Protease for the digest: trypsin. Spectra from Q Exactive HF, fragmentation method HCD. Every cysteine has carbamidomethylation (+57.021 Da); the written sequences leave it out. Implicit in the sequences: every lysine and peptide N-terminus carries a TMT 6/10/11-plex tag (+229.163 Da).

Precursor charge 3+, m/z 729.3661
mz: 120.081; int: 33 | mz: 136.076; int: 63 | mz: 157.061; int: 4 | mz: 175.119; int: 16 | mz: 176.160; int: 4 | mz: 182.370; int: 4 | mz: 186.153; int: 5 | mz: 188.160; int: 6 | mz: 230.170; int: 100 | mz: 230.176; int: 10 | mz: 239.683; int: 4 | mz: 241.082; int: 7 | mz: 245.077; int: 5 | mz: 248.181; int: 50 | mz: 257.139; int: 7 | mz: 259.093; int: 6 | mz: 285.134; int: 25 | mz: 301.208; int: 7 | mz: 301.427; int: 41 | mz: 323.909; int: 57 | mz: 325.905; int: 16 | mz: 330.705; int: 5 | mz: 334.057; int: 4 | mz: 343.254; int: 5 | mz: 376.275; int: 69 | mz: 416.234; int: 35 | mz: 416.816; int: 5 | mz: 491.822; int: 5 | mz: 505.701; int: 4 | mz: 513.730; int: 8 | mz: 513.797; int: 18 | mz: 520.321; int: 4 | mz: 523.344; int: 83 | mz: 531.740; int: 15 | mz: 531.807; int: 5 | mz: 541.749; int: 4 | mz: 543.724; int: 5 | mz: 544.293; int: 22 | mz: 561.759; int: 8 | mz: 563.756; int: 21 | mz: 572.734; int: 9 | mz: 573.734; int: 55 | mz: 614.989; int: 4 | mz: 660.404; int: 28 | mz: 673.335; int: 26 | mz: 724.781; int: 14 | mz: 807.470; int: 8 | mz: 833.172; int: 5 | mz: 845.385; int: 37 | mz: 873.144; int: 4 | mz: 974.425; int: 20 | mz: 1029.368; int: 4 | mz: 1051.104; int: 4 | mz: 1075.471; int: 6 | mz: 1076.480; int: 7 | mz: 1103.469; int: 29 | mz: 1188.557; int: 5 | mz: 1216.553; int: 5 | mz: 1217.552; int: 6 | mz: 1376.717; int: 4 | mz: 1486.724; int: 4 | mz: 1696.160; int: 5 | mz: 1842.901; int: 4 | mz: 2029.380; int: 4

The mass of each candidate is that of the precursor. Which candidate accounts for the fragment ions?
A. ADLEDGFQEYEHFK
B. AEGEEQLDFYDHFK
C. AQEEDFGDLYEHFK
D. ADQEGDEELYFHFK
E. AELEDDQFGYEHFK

Candidate D: ADQEGDEELYFHFK.

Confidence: near certain, 99%
Labelled peaks:
mz,ion
230.170,tag ion
523.344,y2
376.275,y1
136.076,Y immonium
845.385,b6
416.234,b2
120.081,F immonium
1103.469,b8
660.404,y3
673.335,b4
285.134,internal FH
544.293,b3
974.425,b7
807.470,y4
241.082,internal EE-H2O
1076.480,a8 13C
257.139,internal FH-CO
301.208,b1
259.093,internal EE
1075.471,a8
1217.552,b9 13C
1188.557,a9
330.705,y3^2
1216.553,b9
245.077,internal DE